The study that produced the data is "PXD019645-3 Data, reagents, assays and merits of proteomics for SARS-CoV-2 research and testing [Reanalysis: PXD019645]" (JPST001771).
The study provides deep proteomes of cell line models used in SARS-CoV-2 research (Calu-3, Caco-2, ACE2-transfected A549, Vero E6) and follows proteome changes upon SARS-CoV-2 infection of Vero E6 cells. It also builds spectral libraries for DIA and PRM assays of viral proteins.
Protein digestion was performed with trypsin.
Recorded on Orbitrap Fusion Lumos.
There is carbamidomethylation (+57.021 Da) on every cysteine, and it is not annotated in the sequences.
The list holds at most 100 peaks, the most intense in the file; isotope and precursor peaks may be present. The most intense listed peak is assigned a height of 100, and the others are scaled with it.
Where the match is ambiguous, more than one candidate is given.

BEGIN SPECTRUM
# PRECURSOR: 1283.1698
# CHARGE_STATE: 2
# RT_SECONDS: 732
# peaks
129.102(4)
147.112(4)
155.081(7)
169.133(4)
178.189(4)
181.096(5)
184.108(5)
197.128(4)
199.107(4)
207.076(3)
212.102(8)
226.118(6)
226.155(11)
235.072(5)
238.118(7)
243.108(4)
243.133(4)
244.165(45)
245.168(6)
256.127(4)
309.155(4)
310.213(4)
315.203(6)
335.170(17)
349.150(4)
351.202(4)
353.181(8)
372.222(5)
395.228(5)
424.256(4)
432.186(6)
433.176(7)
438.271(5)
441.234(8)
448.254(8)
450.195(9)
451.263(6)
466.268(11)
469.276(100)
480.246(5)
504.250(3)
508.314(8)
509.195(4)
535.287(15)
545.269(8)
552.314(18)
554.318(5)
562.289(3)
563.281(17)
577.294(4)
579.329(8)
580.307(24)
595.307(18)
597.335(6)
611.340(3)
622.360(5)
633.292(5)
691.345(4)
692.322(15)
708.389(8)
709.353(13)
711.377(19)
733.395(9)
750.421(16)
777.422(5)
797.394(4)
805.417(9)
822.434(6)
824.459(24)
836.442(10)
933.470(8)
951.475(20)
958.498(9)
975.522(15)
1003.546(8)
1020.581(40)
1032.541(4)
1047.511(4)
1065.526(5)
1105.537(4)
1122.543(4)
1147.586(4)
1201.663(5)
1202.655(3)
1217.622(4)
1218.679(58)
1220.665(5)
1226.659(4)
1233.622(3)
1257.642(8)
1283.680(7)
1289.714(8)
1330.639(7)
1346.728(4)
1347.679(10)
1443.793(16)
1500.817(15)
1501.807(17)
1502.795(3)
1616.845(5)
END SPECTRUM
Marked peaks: 147.112: y1, 244.165: y2, 315.203: y3, 372.222: y4, 469.276: y5, 597.335: y6, 711.377: y7, 824.459: y8, 1020.581: y10, 1218.679: y12, 1289.714: y13, 1346.728: y14, 1443.793: y15, 1500.817: y16, 212.102: b2, 580.307: b6, 709.353: b7, 822.434: b8, 1065.526: b10, 1122.543: b11, 129.102: y1-18, 226.155: y2-18, 1003.546: y10-17, 1201.663: y12-17, 1217.622: y25-17^2, 349.150: b4-17, 450.195: b5-17, 562.289: b6-18, 563.281: b6-17, 691.345: b7-18, 692.322: b7-17, 805.417: b8-17, 933.470: b9-17, 1047.511: b10-18, 1330.639: b14-17, 184.108: a2, 552.314: a6, 155.081: PG internal, 169.133: PV-28 internal, 181.096: PT-18 internal, 197.128: PV internal, 199.107: PT internal, 226.118: QP internal, 238.118: GPT-18 internal, 243.108: NQ internal, 243.133: LE internal, 256.127: GPT internal, 310.213: PVL internal, 353.181: PGPT internal, 395.228: PTPV internal, 424.256: PVLN internal, 441.234: PTLE internal, 466.268: PGPTL internal, 508.314: PTPVL internal, 554.318: PTLEL internal, 595.307: PGPTLE internal, 245.168: y2 M+1, 1501.807: y16 M+1
Possible peptides:
1. NPGPTLELQDGPGAPTPVLNQPGAPK | 0.99
Mods: none | Molecular formula: C113H181N31O37 | Explained intensity: 71% | Cleavages seen: 18 of 25 | Neutral mass: 2564.325 Da